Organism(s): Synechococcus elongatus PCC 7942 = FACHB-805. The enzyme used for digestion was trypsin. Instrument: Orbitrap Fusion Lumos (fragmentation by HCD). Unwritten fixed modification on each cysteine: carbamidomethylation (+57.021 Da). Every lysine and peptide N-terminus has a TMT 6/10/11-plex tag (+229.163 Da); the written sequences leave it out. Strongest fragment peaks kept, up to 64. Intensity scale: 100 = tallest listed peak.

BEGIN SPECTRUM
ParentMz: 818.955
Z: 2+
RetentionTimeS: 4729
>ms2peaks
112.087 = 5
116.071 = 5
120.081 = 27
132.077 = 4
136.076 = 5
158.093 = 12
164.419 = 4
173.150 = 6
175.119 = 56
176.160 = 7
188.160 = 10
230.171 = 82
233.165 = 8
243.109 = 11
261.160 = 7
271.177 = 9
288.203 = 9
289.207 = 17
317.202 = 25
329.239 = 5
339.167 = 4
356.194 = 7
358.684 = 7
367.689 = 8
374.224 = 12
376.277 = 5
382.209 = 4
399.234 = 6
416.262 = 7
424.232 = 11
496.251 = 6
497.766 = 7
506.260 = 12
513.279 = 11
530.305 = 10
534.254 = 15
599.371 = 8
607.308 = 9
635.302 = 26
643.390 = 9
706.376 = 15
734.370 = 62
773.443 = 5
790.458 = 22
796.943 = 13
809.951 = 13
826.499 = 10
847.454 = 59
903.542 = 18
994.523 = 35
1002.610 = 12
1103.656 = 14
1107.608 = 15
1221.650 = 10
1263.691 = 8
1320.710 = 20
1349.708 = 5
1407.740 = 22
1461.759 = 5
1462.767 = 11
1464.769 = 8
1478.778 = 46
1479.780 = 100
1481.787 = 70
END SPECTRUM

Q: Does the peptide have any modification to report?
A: No, nothing to report.

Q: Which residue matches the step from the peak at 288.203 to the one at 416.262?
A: A residue mass of 128.059, that of glutamine (Q), matches the observed gap of 128.059.

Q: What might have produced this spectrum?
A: {"SGCTVIFLNQLR": "99%"}

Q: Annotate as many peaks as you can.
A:
ion	m/z
immonium R-17	112.087
immonium F	120.081
y1-17	158.093
y1	175.119
cleaved tag	230.171
IF-28 internal	233.165
NQ internal	243.109
IF internal	261.160
y2-17	271.177
y2	288.203
a1	289.207
b1	317.202
LNQ internal	356.194
b2	374.224
y3-17	399.234
y3	416.262
a3	506.260
y4-17	513.279
y4	530.305
b3	534.254
a4	607.308
b4	635.302
y5	643.390
a5	706.376
b5	734.370
y6	790.458
parent-18(2+)	809.951
b6	847.454
y7	903.542
b7	994.523
y8	1002.610
y9	1103.656
b8	1107.608
b9	1221.650
y10	1263.691
y11	1320.710
b10	1349.708

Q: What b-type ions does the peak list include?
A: b1, b2, b3, b4, b5, b6, b7, b8, b9 and b10.